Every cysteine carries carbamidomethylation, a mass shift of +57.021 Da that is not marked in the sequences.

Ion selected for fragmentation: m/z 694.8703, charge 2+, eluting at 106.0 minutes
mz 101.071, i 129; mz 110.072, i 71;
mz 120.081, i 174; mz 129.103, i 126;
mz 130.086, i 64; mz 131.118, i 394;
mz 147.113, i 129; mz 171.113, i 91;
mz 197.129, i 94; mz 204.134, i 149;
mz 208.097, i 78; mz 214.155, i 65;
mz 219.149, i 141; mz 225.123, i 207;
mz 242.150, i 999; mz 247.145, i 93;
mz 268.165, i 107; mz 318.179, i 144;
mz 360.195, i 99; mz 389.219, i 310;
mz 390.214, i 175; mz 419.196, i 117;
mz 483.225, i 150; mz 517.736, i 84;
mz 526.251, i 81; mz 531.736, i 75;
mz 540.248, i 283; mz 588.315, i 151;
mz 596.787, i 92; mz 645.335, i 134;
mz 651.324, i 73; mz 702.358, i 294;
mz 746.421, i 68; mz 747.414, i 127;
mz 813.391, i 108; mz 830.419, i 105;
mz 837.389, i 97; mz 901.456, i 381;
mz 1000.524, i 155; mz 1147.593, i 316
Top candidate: LQFVAQGGPTWGK
Match confidence: 0.99
Also possible: n/a
Formula: C65H97N17O17
Mass error: +0.9 ppm
Backbone bonds with an ion: 10 of 12
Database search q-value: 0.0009
Species: Caenorhabditis elegans
Neutral mass: 1387.726 Da
Fragment ions:
mz 101.071, i 129, ann Q immonium; mz 110.072, i 71, ann ?;
mz 120.081, i 174, ann F immonium; mz 129.103, i 126, ann y1-H2O;
mz 130.086, i 64, ann y1-NH3; mz 131.118, i 394, ann ?;
mz 147.113, i 129, ann y1; mz 171.113, i 91, ann int VA;
mz 197.129, i 94, ann ?; mz 204.134, i 149, ann y2;
mz 208.097, i 78, ann ?; mz 214.155, i 65, ann a2;
mz 219.149, i 141, ann int FV-CO; mz 225.123, i 207, ann b2-NH3;
mz 242.150, i 999, ann b2; mz 247.145, i 93, ann int FV;
mz 268.165, i 107, ann ?; mz 318.179, i 144, ann ?;
mz 360.195, i 99, ann ?; mz 389.219, i 310, ann b3;
mz 390.214, i 175, ann y3; mz 419.196, i 117, ann ?;
mz 483.225, i 150, ann ?; mz 517.736, i 84, ann ?;
mz 526.251, i 81, ann ?; mz 531.736, i 75, ann ?;
mz 540.248, i 283, ann ?; mz 588.315, i 151, ann y5;
mz 596.787, i 92, ann ?; mz 645.335, i 134, ann y6;
mz 651.324, i 73, ann ?; mz 702.358, i 294, ann y7;
mz 746.421, i 68, ann ?; mz 747.414, i 127, ann ?;
mz 813.391, i 108, ann y8-NH3; mz 830.419, i 105, ann y8;
mz 837.389, i 97, ann ?; mz 901.456, i 381, ann y9;
mz 1000.524, i 155, ann y10; mz 1147.593, i 316, ann y11

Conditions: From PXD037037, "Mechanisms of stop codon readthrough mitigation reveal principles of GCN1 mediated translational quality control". Species in the dataset: Caenorhabditis elegans and Homo sapiens. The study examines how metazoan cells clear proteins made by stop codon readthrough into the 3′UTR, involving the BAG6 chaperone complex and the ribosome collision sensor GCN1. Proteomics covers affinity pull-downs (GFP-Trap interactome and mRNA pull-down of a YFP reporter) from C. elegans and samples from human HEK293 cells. Cleavage enzyme: trypsin. The fragmentation method was HCD, and the measurements were made on Q Exactive HF.